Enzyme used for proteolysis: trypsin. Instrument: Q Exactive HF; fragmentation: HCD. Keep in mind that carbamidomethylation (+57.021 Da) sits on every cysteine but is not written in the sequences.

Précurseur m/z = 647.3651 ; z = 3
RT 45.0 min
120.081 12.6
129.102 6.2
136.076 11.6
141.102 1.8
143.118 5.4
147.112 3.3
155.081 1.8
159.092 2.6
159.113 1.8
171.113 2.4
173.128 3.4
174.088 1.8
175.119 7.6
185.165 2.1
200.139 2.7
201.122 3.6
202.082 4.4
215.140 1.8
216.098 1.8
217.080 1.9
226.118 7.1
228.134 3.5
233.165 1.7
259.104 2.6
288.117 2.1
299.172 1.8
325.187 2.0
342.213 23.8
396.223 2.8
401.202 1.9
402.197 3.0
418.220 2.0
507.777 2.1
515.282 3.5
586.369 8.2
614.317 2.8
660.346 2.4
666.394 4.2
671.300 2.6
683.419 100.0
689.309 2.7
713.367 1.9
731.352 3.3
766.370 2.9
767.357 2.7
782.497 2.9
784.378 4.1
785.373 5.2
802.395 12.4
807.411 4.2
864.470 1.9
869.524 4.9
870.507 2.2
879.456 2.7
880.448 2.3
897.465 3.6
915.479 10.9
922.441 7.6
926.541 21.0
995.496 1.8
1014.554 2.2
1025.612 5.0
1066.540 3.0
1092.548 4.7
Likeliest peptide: ISTNVTDALVGSVPGLQLR
Confidence: 99%
Chemical formula: C84H146N24O28 | Calculated mass: 1939.0738 Da | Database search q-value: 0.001 | Order taken from the database: I1-S2, T3-V5, T6-D7, G15-L18
Peaks accounted for: 143.118 GL-CO internal, 155.081 PG internal, 171.113 GL internal, 173.128 a2, 175.119 y1, 201.122 b2, 216.098 TN internal, 217.080 TD internal, 288.117 TDA internal, 299.172 GLQ internal, 342.213 y6++, 396.223 PGLQ internal, 401.202 TDAL internal, 402.197 STNV internal, 515.282 b5, 586.369 y5, 666.394 y6-NH3, 683.419 y6, 731.352 b7, 782.497 y7, 784.378 b8-H2O, 785.373 b8-NH3, 802.395 b8, 869.524 y8, 897.465 b9-H2O, 915.479 b9, 926.541 y9, 1014.554 b10, 1025.612 y10